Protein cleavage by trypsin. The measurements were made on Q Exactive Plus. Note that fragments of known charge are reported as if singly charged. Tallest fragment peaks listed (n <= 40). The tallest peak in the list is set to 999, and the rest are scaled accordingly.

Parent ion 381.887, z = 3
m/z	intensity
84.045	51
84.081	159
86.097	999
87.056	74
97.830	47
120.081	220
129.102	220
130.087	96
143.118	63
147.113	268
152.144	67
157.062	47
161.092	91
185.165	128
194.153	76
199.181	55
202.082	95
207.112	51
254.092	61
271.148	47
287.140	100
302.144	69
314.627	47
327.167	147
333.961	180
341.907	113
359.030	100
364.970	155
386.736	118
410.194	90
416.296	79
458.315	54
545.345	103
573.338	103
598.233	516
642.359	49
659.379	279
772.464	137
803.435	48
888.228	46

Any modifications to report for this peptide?
No, none to report.

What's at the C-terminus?
Lysine, symbol K.

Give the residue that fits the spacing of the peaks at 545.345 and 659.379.
Gap: 114.034 | Match: asparagine (N) | Residue mass: 114.043

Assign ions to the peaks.
84.05 -> imm(E-H2O); 84.08 -> imm(K-NH3); 86.10 -> imm(L/I); 87.06 -> imm(N); 129.10 -> y1-H2O; 130.09 -> y1-NH3; 147.11 -> y1; 202.08 -> b2; 386.74 -> y6++; 416.30 -> y3; 545.35 -> y4; 642.36 -> y5-NH3; 659.38 -> y5; 772.46 -> y6

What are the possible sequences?
SNAVINEIRK (confident, 99%)

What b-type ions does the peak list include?
b2.

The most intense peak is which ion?
You are looking at imm(L/I) at m/z 86.097, which corresponds to the immonium ion of leucine or isoleucine.

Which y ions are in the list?
y1, y3, y4, y5 and y6.